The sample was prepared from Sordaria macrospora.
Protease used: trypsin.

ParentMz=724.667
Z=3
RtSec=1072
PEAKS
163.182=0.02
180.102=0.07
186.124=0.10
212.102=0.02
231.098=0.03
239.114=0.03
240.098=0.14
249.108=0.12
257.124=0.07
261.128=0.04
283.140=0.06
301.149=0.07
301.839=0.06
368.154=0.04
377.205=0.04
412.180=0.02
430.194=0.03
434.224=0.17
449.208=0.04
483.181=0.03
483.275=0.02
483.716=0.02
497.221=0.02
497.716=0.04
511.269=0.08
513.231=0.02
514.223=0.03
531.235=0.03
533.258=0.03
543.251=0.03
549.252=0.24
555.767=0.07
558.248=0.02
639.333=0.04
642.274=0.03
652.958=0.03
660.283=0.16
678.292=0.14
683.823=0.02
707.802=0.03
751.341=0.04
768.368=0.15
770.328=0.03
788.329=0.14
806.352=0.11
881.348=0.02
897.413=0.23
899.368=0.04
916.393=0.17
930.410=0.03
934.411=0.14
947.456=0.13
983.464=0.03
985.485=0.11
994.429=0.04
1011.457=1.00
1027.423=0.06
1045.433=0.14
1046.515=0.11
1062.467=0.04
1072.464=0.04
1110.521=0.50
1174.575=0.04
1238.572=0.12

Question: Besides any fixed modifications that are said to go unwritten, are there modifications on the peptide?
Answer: Yes, record oxidation on M2 and deamidation on N14.

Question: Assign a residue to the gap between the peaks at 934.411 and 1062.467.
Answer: Observed 128.056, residue mass 128.059, matched to glutamine (Q).

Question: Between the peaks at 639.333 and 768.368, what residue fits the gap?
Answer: The gap amounts to 129.035; the matching residue is glutamate (E) at residue mass 129.043.

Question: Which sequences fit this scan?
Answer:
* IM(+15.99)LHQEENVQQQEN(+0.98)GKTE | 99%

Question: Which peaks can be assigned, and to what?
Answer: 249.108 y2, 377.205 y3, 434.224 y4, 549.252 y5, 678.292 y6, 806.352 y7, 934.411 y8, 1062.467 y9, 261.128 b2, 511.269 b4, 639.333 b5, 768.368 b6, 897.413 b7, 449.208 b7^2, 1011.457 b8, 1110.521 b9, 555.767 b9^2, 1238.572 b10, 683.823 b11^2, 231.098 y2-H2O, 180.102 y3-H2O^2, 531.235 y5-H2O, 660.283 y6-H2O, 916.393 y8-H2O, 1045.433 y9-NH3, 751.341 b6-NH3, 947.456 b8-CH4SO, 994.429 b8-NH3, 497.221 b8-H2O^2, 497.716 b8-NH3^2, 483.275 a4, 983.464 a8, 186.124 int(GK), 257.124 int(QQ), 301.149 int(N(+0.98)GK), 430.194 int(EN(+0.98)GK), 514.223 int(QQQE)

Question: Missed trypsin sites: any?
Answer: The peptide has 1, after K16.